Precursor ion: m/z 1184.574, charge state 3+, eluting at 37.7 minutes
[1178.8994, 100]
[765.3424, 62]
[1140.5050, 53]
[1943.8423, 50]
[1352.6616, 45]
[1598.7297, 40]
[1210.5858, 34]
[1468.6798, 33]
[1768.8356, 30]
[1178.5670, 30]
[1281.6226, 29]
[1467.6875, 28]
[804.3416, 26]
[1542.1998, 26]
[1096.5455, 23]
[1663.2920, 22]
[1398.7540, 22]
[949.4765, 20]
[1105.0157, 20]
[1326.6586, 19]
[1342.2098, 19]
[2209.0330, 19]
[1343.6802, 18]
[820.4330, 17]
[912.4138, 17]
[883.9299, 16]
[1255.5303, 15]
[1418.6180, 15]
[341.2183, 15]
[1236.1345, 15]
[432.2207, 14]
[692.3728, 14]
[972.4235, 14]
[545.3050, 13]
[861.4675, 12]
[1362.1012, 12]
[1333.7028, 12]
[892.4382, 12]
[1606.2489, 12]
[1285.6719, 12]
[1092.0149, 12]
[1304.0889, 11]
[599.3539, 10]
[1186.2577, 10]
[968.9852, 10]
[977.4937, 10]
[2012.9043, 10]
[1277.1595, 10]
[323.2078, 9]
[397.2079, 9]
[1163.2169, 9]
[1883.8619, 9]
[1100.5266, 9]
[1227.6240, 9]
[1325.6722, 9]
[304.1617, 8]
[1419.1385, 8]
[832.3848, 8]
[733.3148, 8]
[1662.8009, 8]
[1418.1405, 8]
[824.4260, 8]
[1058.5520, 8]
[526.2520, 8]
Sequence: QVLKFTLDC(+57.02)THPVEDGIMDAANFEQFLQER (secure)
Mods: carbamidomethylation on C9
Monoisotopic mass: 3550.6861 Da
Backbone bonds with an ion: 21 of 29
Organism: Homo sapiens
Fragment ions: y2 304.1617 | y3 432.2207 | y4 545.3050 | y5 692.3728 | y6 820.4330 | y7 949.4765 | y8 1096.5455 | y9 1210.5858 | y10 1281.6226 | y11 1352.6616 | y12 1467.6875 | y13 1598.7297 | y15 1768.8356 | y16 1883.8619 | y17 2012.9043 | y19 2209.0330 | y19 2+ 1105.0157 | y22 2+ 1304.0889 | y24 2+ 1418.1405 | y26 2+ 1542.1998 | y27 2+ 1606.2489 | y28 2+ 1662.8009 | b3 341.2183 | b11 1343.6802 | b15 2+ 892.4382 | b17 2+ 977.4937 | b19 2+ 1100.5266 | b3-H2O 323.2078 | b5-NH3 599.3539 | b11-H2O 1325.6722 | b11-NH3 1326.6586 | b15-NH3 2+ 883.9299 | b17-NH3 2+ 968.9852 | b19-NH3 2+ 1092.0149 | precursor-H2O 3+ 1178.5670 | precursor-NH3 3+ 1178.8994 | y12 iso1 1468.6798 | y28 2+ iso1 1663.2920

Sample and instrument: The sample derives from Homo sapiens. Sample details: strain: HEK293T; material: cells; treatment: control immunoprecipitation. Enzyme used for proteolysis: trypsin. Fragment ions were generated by HCD.